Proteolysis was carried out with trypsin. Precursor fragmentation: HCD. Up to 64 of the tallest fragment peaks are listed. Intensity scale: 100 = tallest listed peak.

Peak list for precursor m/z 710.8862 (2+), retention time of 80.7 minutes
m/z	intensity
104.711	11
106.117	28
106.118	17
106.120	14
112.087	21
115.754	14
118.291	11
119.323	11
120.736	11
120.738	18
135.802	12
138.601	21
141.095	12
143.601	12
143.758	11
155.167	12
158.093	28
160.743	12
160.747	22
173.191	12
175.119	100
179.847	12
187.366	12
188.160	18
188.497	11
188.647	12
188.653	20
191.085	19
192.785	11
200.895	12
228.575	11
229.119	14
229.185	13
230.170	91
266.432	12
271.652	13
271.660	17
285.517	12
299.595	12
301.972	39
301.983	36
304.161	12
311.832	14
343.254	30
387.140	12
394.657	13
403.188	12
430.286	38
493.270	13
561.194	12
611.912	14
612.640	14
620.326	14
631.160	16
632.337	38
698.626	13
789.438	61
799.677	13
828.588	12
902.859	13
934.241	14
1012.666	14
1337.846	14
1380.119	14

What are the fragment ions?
{"175.119": "y1", "304.161": "y2", "632.337": "y6", "343.254": "b1", "430.286": "b2", "789.438": "b5", "158.093": "y1-NH3", "112.087": "R-NH3 immonium", "230.170": "cleaved tag"}

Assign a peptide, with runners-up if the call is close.
[TMT6plex]-LSMIDLAGSER
Confidence: 0.98
Other contenders: none found

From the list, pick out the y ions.
y1, y2 and y6.

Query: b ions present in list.
b1, b2 and b5.

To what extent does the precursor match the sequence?
With a calculated m/z of 710.8870, the error comes to -1.1 ppm.

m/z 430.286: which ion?
What appears at m/z 430.286 is b2, namely the first 2 residues (LS), charge 1+.